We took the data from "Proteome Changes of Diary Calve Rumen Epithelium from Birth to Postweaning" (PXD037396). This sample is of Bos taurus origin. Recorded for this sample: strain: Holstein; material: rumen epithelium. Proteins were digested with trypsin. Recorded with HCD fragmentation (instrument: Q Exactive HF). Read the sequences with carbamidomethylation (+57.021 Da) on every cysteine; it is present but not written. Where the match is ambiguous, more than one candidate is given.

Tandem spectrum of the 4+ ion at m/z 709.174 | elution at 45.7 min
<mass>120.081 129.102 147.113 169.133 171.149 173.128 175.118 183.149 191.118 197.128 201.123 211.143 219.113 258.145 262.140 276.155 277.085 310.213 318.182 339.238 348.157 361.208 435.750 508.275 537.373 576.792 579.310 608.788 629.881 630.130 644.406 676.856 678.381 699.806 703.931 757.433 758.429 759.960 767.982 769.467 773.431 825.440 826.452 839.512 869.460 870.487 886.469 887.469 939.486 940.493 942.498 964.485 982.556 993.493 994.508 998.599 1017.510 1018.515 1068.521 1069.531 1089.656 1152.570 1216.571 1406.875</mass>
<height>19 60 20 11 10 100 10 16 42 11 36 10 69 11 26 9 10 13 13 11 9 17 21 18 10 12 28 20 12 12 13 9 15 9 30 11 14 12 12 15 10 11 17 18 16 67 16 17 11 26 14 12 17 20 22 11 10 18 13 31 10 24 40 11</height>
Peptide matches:
1) AFVPLKGGSDTLIKPVLVKPEGVLVEK, high
Modified residues: none | Explained intensity: 41% | Bond coverage: 12 of 26 | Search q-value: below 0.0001 | Organism: Bos taurus | Neutral mass: 2832.667 Da | Residues whose order the peaks leave open: A1-F2, P4-L5, G7-I13, P15-V18, G22-V25
Identified fragments: 147.113 -> y1+ +K; 276.155 -> y2+ +E; 644.406 -> y6+; 773.431 -> y7+ +E; 870.487 -> y8+ +P; 435.750 -> y8++; 998.599 -> y9+ +K; 1406.875 -> y13+; 703.931 -> y13++; 767.982 -> y14++ +K; 1089.656 -> y21++; 769.467 -> y22+++ +K; 839.512 -> y24+++ +PL; 629.881 -> y24++++; 219.113 -> b2+ +AF; 318.182 -> b3+ +V; 129.102 -> y1-H2O+; 258.145 -> y2-H2O+; 191.118 -> a2+; 310.213 -> int(VPL); 339.238 -> int(PLK); 537.373 -> int(PVLVK); 120.081 -> imm. F; 630.130 -> y24++++ isotope